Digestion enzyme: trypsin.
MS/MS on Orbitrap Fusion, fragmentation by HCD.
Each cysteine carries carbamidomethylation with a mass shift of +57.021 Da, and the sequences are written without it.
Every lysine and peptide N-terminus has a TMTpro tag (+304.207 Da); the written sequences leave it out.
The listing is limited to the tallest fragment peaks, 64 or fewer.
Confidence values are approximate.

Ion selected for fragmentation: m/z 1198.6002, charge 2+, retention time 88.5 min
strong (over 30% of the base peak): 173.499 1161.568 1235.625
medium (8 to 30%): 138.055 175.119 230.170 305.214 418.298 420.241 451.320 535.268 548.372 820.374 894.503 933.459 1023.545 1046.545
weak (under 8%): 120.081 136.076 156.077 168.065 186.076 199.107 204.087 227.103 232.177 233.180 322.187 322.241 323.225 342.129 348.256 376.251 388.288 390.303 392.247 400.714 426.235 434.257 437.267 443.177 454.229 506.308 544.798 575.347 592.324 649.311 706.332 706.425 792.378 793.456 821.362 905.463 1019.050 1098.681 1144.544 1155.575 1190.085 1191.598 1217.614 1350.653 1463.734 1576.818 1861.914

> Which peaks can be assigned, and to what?
175.119 (y1) | 322.187 (y2) | 506.308 (y4) | 706.425 (y6) | 793.456 (y7) | 894.503 (y8) | 1023.545 (y9) | 1235.625 (y11) | 1350.653 (y12) | 1463.734 (y13) | 1576.818 (y14) | 1861.914 (y17) | 420.241 (b1) | 535.268 (b2) | 649.311 (b3) | 706.332 (b4) | 820.374 (b5) | 933.459 (b6) | 1046.545 (b7) | 1161.568 (b8) | 1217.614 (y11-18) | 1144.544 (b8-17) | 392.247 (a1) | 792.378 (a5) | 905.463 (a6) | 1190.085 (precursor-17(2+)) | 342.129 (internal-PDE) | 443.177 (internal-PDET) | 120.081 (imm F) | 305.214 (cleaved tag)

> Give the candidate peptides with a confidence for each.
DDNGNILDPDETSTVALFR, 0.99

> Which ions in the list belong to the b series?
b1, b2, b3, b4, b5, b6, b7 and b8.

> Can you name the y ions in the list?
y1, y2, y4, y6, y7, y8, y9, y11, y12, y13, y14 and y17.

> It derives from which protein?
Dedicator of cytokinesis 5 (Dock5, A0A8I5ZK89), residues 167 to 185; number of other genes with the same peptide: 1.

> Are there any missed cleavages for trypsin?
None.